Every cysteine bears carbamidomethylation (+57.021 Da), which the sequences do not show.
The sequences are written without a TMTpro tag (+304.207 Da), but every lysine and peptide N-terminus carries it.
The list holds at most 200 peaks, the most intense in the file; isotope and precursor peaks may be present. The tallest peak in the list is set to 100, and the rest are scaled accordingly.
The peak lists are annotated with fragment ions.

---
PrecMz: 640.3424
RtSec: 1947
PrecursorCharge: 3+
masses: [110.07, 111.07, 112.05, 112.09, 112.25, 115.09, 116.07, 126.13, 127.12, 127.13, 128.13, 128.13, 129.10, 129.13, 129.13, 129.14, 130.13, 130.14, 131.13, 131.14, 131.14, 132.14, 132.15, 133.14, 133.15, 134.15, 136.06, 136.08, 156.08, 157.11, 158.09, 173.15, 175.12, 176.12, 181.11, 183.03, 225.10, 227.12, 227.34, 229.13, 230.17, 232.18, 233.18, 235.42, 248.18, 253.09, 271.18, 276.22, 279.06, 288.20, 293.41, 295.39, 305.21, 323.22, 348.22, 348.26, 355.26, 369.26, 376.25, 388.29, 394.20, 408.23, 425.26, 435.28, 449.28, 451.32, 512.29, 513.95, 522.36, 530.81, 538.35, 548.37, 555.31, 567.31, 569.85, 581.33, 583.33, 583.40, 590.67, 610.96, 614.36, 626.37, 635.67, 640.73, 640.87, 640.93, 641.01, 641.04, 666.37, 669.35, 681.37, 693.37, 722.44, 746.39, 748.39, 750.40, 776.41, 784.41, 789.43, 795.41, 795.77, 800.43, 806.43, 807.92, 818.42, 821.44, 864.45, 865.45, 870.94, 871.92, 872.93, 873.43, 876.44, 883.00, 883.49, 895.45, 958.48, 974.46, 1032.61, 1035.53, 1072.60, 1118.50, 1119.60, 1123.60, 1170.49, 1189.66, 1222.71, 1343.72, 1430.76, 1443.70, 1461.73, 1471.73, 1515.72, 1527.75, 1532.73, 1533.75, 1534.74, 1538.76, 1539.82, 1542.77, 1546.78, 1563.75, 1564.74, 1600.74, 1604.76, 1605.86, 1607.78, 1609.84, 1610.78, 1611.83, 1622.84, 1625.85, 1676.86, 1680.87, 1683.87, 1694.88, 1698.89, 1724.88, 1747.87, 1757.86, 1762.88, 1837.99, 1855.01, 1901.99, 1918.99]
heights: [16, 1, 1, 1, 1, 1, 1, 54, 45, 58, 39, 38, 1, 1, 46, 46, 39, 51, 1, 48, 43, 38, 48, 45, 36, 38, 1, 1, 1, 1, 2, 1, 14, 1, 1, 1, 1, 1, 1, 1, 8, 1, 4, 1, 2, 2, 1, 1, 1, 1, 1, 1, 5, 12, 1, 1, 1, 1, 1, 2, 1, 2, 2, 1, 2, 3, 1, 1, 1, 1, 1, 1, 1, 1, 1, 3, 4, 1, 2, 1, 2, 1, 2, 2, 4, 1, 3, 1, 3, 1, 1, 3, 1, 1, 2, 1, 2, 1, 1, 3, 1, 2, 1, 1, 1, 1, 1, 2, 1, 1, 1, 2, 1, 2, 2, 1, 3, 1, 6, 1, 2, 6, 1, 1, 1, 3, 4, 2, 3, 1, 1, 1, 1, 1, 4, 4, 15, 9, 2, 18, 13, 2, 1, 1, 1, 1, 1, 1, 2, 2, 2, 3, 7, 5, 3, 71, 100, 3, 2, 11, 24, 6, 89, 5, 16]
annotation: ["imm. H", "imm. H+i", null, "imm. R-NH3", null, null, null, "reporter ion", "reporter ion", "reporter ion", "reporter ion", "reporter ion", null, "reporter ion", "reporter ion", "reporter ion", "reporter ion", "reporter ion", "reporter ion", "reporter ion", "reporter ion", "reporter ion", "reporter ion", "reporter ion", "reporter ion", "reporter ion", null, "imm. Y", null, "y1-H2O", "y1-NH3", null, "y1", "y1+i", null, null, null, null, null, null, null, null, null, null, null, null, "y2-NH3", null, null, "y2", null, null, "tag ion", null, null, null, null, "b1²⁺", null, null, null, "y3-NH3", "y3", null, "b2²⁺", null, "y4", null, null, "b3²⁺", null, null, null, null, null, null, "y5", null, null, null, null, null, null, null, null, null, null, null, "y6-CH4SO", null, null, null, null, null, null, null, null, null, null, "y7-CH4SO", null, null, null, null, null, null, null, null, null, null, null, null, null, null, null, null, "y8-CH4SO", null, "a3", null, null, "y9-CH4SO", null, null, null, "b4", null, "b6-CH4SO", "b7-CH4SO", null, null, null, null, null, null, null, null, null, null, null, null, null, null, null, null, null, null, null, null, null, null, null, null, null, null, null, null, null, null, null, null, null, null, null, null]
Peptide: KCYEM(ox)ASHLR
Certainty: strong, 90%
Modifications: oxidation on M5
Chemical formula: C70[13C]14H137N19[15N]4O23S2
Theoretical neutral mass: 1918.0050 Da
Mass error: +0.2 ppm
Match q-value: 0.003
Protein match: Profilin-1 (Pfn1, P62963)
Protein's organism: Rattus norvegicus
Measured neutral mass: 1918.005 Da
Order not fixed by the main ion series: none

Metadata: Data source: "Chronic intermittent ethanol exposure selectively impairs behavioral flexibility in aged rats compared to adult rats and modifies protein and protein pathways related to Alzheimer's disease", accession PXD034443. Species sampled: Rattus norvegicus. The digestion used trypsin. Note that the instrument was Q Exactive HF.